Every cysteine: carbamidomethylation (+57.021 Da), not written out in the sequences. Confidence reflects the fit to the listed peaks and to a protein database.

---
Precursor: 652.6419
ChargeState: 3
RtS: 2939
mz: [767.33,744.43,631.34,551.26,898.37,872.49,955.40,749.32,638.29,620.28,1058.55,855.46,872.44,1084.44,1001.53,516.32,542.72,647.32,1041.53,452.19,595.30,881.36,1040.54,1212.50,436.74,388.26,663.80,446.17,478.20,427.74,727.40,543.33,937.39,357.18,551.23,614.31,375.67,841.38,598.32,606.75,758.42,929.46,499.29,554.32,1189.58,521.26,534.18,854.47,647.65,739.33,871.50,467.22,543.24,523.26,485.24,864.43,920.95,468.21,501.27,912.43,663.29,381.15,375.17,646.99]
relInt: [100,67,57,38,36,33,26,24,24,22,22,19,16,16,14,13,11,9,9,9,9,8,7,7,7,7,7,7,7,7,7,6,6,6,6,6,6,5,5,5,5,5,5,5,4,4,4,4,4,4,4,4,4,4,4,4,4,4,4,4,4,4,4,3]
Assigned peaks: 357.18 -> int(QID) | 375.17 -> b7-H2O(2+) | 381.15 -> b3 | 388.26 -> y3 | 427.74 -> y7-H2O(2+) | 436.74 -> y7(2+) | 446.17 -> int(MGEQ) | 452.19 -> b4 | 478.20 -> b9(2+) | 485.24 -> int(QIDQ) | 499.29 -> y4-NH3 | 501.27 -> y8(2+) | 516.32 -> y4 | 521.26 -> y9-NH3(2+) | 523.26 -> a5 | 542.72 -> b10(2+) | 551.26 -> b5 | 595.30 -> y10(2+) | 606.75 -> b11(2+) | 614.31 -> y5-NH3 | 620.28 -> b6-H2O | 631.34 -> y5 | 638.29 -> b6 | 663.29 -> b12(2+) | 727.40 -> y6-NH3 | 739.33 -> a7 | 744.43 -> y6 | 749.32 -> b7-H2O | 767.33 -> b7 | 841.38 -> b15(2+) | 854.47 -> y7-H2O | 855.46 -> y7-NH3 | 872.49 -> y7 | 881.36 -> b8-NH3 | 898.37 -> b8 | 937.39 -> b9-H2O | 955.40 -> b9 | 1001.53 -> y8 | 1040.54 -> y9-H2O | 1041.53 -> y9-NH3 | 1058.55 -> y9 | 1084.44 -> b10 | 1189.58 -> y10 | 1212.50 -> b11
Possible peptides:
- HQDAVSEMGEQIDQLQK | 99%
Chemical formula: C80H130N24O31S
Precursor error: -0.8 ppm
Intensity explained: 86%
Bond coverage: 13 of 16
Observed mass: 1954.904 Da

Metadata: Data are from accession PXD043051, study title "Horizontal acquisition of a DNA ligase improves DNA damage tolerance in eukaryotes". Taxon: Adineta vaga. Recorded for this sample: material: whole animal soluble protein extract. Enzymatic digestion was performed using trypsin. Run on timsTOF Pro.